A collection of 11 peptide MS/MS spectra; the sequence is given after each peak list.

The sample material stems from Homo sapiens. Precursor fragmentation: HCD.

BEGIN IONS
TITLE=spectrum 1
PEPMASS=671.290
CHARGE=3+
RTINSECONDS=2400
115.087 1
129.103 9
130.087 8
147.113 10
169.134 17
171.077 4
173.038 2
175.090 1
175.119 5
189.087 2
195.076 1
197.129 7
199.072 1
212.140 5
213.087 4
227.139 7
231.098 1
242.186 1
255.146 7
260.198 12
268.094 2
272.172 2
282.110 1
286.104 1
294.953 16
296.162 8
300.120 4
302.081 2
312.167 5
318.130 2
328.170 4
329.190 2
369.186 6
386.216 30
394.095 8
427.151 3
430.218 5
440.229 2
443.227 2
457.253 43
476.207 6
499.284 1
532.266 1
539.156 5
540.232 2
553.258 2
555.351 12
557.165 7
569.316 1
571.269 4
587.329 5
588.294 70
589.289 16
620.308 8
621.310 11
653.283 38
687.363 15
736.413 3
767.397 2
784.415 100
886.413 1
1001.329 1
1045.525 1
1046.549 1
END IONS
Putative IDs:
  M[Oxidation]AERC[Carbamidomethyl]SETSC[Carbamidomethyl]PVMAGGPR (prob. 0.90)
Theoretical neutral mass: 2010.8380 Da
Protein: MOB kinase activator 3C (MOB3C, Q70IA8)
Species: Homo sapiens
Precursor neutral mass: 2010.848 Da
Identified fragments: 784.415 y8; 588.294 y6; 457.253 y5; 386.216 y4; 169.134 internal PV-CO; 687.363 y7; 197.129 internal PV; 255.146 y2-NH3; 369.186 y4-NH3; 175.119 y1; 312.167 y3-NH3; 171.077 internal TS-H2O; 300.120 internal SET-H2O; 213.087 internal ET-H2O; 571.269 y6-NH3; 328.170 internal PVM; 440.229 y5-NH3; 318.130 internal SET; 272.172 y2; 329.190 y3; 189.087 internal TS; 231.098 internal ET

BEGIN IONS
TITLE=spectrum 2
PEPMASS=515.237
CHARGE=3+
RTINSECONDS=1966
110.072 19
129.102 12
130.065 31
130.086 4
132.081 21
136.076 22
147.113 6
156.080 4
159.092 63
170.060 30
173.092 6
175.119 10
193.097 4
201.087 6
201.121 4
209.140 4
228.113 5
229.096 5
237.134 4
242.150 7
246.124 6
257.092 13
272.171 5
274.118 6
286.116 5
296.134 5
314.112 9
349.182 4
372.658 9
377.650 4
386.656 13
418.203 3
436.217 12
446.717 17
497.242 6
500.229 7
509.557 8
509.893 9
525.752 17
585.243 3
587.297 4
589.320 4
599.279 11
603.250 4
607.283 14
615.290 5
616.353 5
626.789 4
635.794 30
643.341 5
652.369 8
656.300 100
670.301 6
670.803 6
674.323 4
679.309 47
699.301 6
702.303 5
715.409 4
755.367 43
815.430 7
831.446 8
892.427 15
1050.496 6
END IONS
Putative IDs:
  WSGYGTHVGYSSSR (prob. 0.99)
Theoretical neutral mass: 1542.6852 Da
Protein: Intelectin-1 (ITLN1, Q8WWA0)
Species: Homo sapiens
Precursor neutral mass: 1542.689 Da
Identified fragments: 656.300 y6; 159.092 imm. W; 679.309 y13++; 755.367 y7; 635.794 y12++; 136.076 imm. Y; 110.072 imm. H; 525.752 y10++; 446.717 y8++; 892.427 y8; 607.283 y11++; 436.217 y4; 599.279 y5; 175.119 y1; 509.893 precursor-NH3+++ iso1; 509.557 precursor-NH3+++; 670.803 y13-NH3++; 274.118 b2; 246.124 a2; 497.242 y9++; 1050.496 y10; 670.301 y13-H2O++; 296.134 internal GTH; 626.789 y12-H2O++; 349.182 y3; 237.134 internal HV; 209.140 internal HV-CO; 418.203 y4-H2O

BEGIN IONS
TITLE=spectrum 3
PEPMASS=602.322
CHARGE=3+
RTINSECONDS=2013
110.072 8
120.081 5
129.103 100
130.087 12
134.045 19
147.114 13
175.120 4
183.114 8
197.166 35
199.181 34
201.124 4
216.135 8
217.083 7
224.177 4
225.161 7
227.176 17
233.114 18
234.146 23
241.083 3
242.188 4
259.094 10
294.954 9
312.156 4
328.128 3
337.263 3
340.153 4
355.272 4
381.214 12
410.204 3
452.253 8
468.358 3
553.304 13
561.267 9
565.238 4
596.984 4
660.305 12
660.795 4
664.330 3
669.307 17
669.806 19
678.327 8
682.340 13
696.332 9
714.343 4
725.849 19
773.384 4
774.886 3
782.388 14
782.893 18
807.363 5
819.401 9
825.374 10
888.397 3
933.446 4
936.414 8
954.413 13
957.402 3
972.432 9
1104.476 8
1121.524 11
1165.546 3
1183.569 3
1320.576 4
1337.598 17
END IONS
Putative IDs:
  KILISESTNHETAFSK (prob. 0.99)
Theoretical neutral mass: 1803.9367 Da
Protein: Potassium voltage-gated channel subfamily A member 10 (KCNA10, Q16322)
Species: Homo sapiens
Precursor neutral mass: 1803.944 Da
Identified fragments: 129.103 y1-H2O; 199.181 internal IL-CO; 234.146 y2; 725.849 y13++; 669.806 y12++ iso1; 782.893 y14++ iso1; 227.176 internal IL; 1337.598 y12; 669.307 y12++; 782.388 y14++; 147.114 y1; 553.304 y5; 682.340 y6; 381.214 y3; 660.305 y12-H2O++; 130.087 y1-NH3; 1121.524 y10; 561.267 y10++; 819.401 y7; 452.253 y4; 183.114 internal IS-H2O; 110.072 imm. H; 216.135 y2-H2O; 225.161 b2-NH3; 217.083 internal SE; 120.081 imm. F; 242.188 b2; 201.124 internal IS; 933.446 y8; 660.795 y12-NH3++; 224.177 b2-H2O; 355.272 b3; 773.384 y14-H2O++; 1320.576 y12-NH3; 664.330 y6-H2O; 410.204 y7++; 337.263 b3-H2O; 468.358 b4

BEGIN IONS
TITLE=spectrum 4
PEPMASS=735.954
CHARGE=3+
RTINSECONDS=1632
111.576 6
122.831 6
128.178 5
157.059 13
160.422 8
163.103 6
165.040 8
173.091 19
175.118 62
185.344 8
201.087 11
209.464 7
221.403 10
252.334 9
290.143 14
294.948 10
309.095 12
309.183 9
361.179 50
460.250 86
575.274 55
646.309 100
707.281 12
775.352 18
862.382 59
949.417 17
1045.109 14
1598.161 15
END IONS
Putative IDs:
  AENDNYDSSSSSSSEADVADR (prob. 0.99)
Theoretical neutral mass: 2204.8578 Da
Protein: Palmitoyltransferase ZDHHC7 (ZDHHC7, Q9NXF8)
Species: Homo sapiens
Precursor neutral mass: 2204.840 Da
Identified fragments: 646.309 y6; 460.250 y4; 175.118 y1; 862.382 y8; 575.274 y5; 361.179 y3; 173.091 a2; 775.352 y7; 949.417 y9; 290.143 y2; 201.087 b2

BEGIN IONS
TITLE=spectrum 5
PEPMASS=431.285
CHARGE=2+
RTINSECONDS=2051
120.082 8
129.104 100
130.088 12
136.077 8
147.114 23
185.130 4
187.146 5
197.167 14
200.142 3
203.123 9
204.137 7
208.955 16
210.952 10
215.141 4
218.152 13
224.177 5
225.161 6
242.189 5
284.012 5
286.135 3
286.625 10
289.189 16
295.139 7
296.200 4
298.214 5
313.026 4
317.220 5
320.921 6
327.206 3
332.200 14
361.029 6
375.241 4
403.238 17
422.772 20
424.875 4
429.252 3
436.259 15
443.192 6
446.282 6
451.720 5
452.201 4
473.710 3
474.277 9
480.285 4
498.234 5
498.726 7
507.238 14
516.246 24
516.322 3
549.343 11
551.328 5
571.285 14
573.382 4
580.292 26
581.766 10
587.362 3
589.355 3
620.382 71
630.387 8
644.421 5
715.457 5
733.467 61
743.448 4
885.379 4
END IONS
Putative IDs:
  KLALFAAK (prob. 0.99)
Theoretical neutral mass: 860.5484 Da
Protein: Histone-lysine N-methyltransferase SETMAR (SETMAR, Q53H47)
Species: Homo sapiens
Precursor neutral mass: 860.555 Da
Identified fragments: 129.104 y1-H2O; 620.382 y6; 733.467 y7; 147.114 y1; 422.772 precursor-NH3++; 403.238 internal ALFA; 289.189 y3; 436.259 y4; 332.200 internal ALF; 218.152 y2; 130.088 y1-NH3; 549.343 y5; 120.082 imm. F; 225.161 b2-NH3; 715.457 b7; 644.421 b6; 298.214 internal LAL; 224.177 b2-H2O; 242.189 b2; 573.382 b5; 296.200 b3-NH3; 200.142 y2-H2O

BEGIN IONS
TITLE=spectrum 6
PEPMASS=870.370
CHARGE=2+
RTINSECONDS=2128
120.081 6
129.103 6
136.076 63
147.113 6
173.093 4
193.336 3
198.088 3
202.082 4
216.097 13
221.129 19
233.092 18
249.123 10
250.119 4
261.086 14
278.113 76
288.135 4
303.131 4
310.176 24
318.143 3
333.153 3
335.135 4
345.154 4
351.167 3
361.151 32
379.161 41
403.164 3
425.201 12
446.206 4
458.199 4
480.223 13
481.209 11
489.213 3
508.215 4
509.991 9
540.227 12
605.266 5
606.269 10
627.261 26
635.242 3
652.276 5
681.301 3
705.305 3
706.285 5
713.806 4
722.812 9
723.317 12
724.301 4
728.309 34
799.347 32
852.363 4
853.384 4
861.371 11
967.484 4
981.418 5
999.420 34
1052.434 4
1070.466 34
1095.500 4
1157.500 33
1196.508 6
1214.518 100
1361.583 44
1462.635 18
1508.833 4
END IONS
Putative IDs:
  YNTFGSAEAATSDDYK (prob. 0.99)
Theoretical neutral mass: 1738.7322 Da
Precursor neutral mass: 1738.725 Da
Identified fragments: 1214.518 y12; 278.113 b2; 136.076 imm. Y; 1361.583 y13; 379.161 b3; 1070.466 y10; 728.309 y6; 999.420 y9; 1157.500 y11; 799.347 y7; 361.151 b3-H2O; 627.261 y5; 310.176 y2; 221.129 internal TF-CO; 1462.635 y14; 261.086 b2-NH3; 216.097 internal NT; 425.201 y3; 540.227 y4; 723.317 b7-H2O; 861.371 precursor-H2O++; 249.123 internal TF; 722.812 y14-H2O++; 120.081 imm. F; 147.113 y1; 1196.508 y12-H2O; 129.103 y1-H2O; 981.418 y9-H2O; 652.276 b6-H2O; 173.093 internal AT; 508.215 b4-H2O; 250.119 a2; 724.301 b7-NH3; 681.301 y13++; 198.088 internal NT-H2O; 351.167 a3

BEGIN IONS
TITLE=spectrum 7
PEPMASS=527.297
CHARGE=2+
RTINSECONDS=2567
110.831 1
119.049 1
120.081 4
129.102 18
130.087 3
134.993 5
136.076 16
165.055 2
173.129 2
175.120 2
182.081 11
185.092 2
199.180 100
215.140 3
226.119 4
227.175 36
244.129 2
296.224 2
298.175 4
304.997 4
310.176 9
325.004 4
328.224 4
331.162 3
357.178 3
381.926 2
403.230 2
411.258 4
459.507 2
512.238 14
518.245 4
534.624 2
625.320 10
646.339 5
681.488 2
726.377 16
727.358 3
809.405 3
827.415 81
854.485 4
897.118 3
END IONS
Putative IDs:
  LITTLSDKY (prob. 0.99)
Theoretical neutral mass: 1052.5754 Da
Protein: G2/M phase-specific E3 ubiquitin-protein ligase (G2E3, Q7L622)
Species: Homo sapiens
Precursor neutral mass: 1052.579 Da
Identified fragments: 199.180 a2; 827.415 y7; 227.175 b2; 136.076 imm. Y; 726.377 y6; 512.238 y4; 182.081 y1; 625.320 y5; 310.176 y2; 411.258 b4-H2O; 328.224 b3; 809.405 y7-H2O; 215.140 internal IT; 331.162 internal SDK; 244.129 internal DK

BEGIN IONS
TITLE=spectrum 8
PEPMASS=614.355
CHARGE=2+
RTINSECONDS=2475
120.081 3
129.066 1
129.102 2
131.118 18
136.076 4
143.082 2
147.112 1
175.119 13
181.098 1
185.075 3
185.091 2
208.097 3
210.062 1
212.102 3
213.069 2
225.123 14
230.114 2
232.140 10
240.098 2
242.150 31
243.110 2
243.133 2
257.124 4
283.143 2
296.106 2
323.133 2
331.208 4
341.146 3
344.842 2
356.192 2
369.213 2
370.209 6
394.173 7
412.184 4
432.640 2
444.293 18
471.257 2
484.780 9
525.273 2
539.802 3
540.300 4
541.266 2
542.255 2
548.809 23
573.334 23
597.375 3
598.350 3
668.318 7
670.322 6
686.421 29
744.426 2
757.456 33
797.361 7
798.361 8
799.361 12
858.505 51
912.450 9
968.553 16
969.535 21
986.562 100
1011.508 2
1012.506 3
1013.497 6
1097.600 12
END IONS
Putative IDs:
  IQQTALELVGR (prob. 0.99)
Theoretical neutral mass: 1226.6983 Da
Protein: Isochorismatase domain-containing protein 1 (ISOC1, Q96CN7)
Species: Homo sapiens
Precursor neutral mass: 1226.695 Da
Identified fragments: 986.562 y9; 858.505 y8; 757.456 y7; 242.150 b2; 686.421 y6; 548.809 y10-H2O++; 573.334 y5; 969.535 y9-NH3; 444.293 y4; 968.553 y9-H2O; 225.123 b2-NH3; 175.119 y1; 1097.600 y10-NH3; 232.140 y2; 484.780 y9-H2O++; 370.209 b3; 331.208 y3; 257.124 internal QQ; 212.102 internal QT-H2O; 230.114 internal QT; 243.133 internal LE; 471.257 b4

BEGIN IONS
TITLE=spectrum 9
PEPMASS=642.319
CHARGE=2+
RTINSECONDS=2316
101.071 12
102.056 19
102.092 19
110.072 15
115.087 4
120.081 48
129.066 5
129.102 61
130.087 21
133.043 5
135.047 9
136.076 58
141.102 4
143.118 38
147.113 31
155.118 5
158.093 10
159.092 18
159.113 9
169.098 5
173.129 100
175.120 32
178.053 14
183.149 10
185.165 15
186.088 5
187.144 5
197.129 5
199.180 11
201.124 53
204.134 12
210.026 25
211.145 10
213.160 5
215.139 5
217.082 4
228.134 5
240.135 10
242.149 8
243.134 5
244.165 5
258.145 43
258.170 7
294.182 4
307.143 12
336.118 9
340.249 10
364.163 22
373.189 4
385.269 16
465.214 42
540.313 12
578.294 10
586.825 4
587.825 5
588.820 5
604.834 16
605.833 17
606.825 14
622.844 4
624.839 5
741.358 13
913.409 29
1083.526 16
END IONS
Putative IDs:
  SLGIGDYITGC[Carbamidomethyl]K (prob. 0.99)
Theoretical neutral mass: 1282.6227 Da
Protein: Dynein axonemal heavy chain 10 (DNAH10, Q8IVF4)
Species: Homo sapiens
Precursor neutral mass: 1282.623 Da
Identified fragments: 173.129 a2; 129.102 y1-H2O; 136.076 imm. Y; 201.124 b2; 258.145 b3; 465.214 y4; 147.113 y1; 913.409 y8; 364.163 y3; 130.087 y1-NH3; 1083.526 y10; 741.358 y6; 307.143 y2; 240.135 b3-H2O; 578.294 y5; 336.118 internal GDY; 228.134 internal GIG; 215.139 internal IT; 133.043 imm. C(cam); 197.129 internal IT-H2O; 187.144 internal IT-CO

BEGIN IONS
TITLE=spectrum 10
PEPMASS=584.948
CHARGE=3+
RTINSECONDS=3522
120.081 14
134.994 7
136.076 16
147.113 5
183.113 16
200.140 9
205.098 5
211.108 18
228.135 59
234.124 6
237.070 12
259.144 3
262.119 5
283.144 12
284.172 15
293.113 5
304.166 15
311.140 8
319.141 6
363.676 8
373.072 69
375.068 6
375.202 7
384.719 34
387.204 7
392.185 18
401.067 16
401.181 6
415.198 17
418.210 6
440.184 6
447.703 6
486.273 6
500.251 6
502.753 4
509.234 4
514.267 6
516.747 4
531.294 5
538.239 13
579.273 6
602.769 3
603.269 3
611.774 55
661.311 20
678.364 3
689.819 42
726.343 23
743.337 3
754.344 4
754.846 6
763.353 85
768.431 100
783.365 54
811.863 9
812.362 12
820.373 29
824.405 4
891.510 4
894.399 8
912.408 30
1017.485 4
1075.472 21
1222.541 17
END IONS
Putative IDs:
  LNFGVFYEGPETDHK (prob. 0.99)
Theoretical neutral mass: 1751.8155 Da
Protein: Transmembrane emp24 domain-containing protein 6 (TMED6, Q8WW62)
Species: Homo sapiens
Precursor neutral mass: 1751.822 Da
Identified fragments: 763.353 y13++; 228.135 b2; 611.774 y10++; 783.365 y7; 689.819 y12++; 912.408 y8; 820.373 y14++; 726.343 y6; 1075.472 y9; 661.311 y11++; 211.108 b2-NH3; 392.185 y7++; 1222.541 y10; 415.198 b4-NH3; 136.076 imm. Y; 304.166 internal FGV; 284.172 y2; 120.081 imm. F; 538.239 y9++; 812.362 y14-NH3++ iso1; 283.144 internal FY-CO; 200.140 a2; 811.863 y14-NH3++; 363.676 y6++; 311.140 internal FY; 894.399 y8-H2O; 375.202 b3; 447.703 y8-H2O++; 319.141 internal NFG; 579.273 precursor-NH3+++; 514.267 b5-NH3; 440.184 internal FYE; 234.124 internal NF-CO; 418.210 internal NFGV; 754.846 y13-NH3++; 500.251 y4; 205.098 internal FG; 531.294 b5; 293.113 internal YE; 262.119 internal NF; 147.113 y1; 754.344 y13-H2O++; 824.405 b7-NH3; 603.269 y10-H2O++ iso1; 678.364 b6; 602.769 y10-H2O++

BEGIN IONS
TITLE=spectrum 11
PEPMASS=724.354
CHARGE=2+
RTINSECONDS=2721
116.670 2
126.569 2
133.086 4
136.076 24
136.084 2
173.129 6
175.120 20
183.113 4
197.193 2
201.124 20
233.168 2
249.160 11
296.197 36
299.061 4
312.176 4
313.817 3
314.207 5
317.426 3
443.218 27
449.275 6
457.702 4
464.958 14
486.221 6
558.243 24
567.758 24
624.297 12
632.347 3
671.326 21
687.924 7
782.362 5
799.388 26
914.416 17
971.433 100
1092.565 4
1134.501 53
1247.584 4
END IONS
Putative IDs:
  LSLYGDQIDMHR (prob. 0.99)
Theoretical neutral mass: 1446.6925 Da
Protein: Isochorismatase domain-containing protein 1 (ISOC1, Q96CN7)
Species: Homo sapiens
Precursor neutral mass: 1446.693 Da
Identified fragments: 971.433 y8; 1134.501 y9; 296.197 b3-H2O; 443.218 y3; 799.388 y6; 136.076 imm. Y; 558.243 y4; 567.758 y9++; 671.326 y5; 201.124 b2; 175.120 y1; 914.416 y7; 624.297 y10++; 173.129 a2; 486.221 y8++; 314.207 b3; 782.362 y6-NH3; 457.702 y7++; 183.113 b2-H2O; 1247.584 y10; 312.176 y2